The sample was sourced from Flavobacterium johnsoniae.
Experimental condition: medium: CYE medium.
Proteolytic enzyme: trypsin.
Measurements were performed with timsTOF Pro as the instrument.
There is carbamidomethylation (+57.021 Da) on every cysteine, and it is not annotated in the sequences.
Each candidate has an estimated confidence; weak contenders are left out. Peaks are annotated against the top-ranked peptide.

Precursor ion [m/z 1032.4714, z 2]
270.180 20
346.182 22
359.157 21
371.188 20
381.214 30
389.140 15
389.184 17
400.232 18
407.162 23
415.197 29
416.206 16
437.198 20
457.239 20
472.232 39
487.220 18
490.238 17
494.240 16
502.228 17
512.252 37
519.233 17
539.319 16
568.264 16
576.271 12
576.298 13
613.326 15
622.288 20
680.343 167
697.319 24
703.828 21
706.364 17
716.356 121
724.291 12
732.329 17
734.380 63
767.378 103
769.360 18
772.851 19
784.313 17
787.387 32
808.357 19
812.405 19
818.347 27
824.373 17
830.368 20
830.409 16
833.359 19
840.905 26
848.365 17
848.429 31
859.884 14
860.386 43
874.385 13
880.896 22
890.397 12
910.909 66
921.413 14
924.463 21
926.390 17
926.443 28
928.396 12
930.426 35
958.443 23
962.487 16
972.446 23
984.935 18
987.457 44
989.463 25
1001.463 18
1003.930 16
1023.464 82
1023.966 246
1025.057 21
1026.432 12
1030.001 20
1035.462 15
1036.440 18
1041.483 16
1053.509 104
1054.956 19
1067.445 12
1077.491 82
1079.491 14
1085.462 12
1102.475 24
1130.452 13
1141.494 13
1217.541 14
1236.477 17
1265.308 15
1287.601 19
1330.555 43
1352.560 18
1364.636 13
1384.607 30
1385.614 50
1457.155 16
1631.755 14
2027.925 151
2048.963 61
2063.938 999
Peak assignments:
* 381.214 = y3
* 512.252 = y4
* 680.343 = y6
* 767.378 = y7
* 930.426 = y8
* 987.457 = y9
* 494.240 = y9^2
* 1102.475 = y10
* 1330.555 = y12
* 772.851 = y14^2
* 1631.755 = y15
* 859.884 = y16^2
* 346.182 = b3
* 734.380 = b7
* 848.429 = b8
* 1077.491 = b10
* 1384.607 = b13
* 1085.462 = y10-NH3
* 958.443 = y18-NH3^2
* 415.197 = b4-H2O
* 502.228 = b5-H2O
* 716.356 = b7-H2O
* 830.409 = b8-H2O
* 1023.464 = prec-H2O^2
* 1023.966 = prec-NH3^2
* 2063.938 = prec
* 1385.614 = b13 isotope
Assignment: MITSSTLNNDGYSPAMSFK
Chance of being right: 0.99
Modified residues: none; Share of listed intensity explained: 59%; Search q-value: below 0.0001; Residues whose order the peaks leave open: M1-T3, T6-L7, P14-A15, S17-K19